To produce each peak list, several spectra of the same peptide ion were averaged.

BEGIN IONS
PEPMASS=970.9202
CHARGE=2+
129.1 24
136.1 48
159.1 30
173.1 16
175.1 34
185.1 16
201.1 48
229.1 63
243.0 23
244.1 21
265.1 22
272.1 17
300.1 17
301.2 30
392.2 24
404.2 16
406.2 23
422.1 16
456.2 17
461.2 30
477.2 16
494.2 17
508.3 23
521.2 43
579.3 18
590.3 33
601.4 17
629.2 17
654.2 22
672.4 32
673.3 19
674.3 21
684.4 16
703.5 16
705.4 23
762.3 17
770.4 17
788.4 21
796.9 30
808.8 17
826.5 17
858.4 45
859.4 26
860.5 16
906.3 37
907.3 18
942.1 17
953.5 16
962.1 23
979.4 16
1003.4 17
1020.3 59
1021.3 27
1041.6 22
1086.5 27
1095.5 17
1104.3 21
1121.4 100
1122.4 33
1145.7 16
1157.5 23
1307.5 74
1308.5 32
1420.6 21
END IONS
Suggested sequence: VEYELWTNSNDEC[Carbamidomethyl]GPK [very strong]
Molecular formula: C83H121N21O31S
Calculated mass: 1939.8258 Da
Cleavages seen: 12 of 15
Order taken from the database: V1-E2, S9-N10, P15-K16
Identified fragments: 129.1: y_1-H2O; 136.1: immonium Y; 159.1: immonium W; 201.1: a_2; 229.1: b_2; 244.1: y_2; 301.2: y_3; 392.2: b_3; 461.2: y_4; 521.2: b_4; 590.3: y_5; 654.2: y_11²⁺; 705.4: y_6; 906.3: y_8; 907.3: y_8+i; 962.1: precursor-H2O²⁺; 1020.3: y_9; 1021.3: y_9+i; 1121.4: y_10; 1307.5: y_11; 1308.5: y_11+i; 1420.6: y_12

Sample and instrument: The sample is from Zea mays. Fragmented by HCD. Fragment tolerance: 0.5 m/z.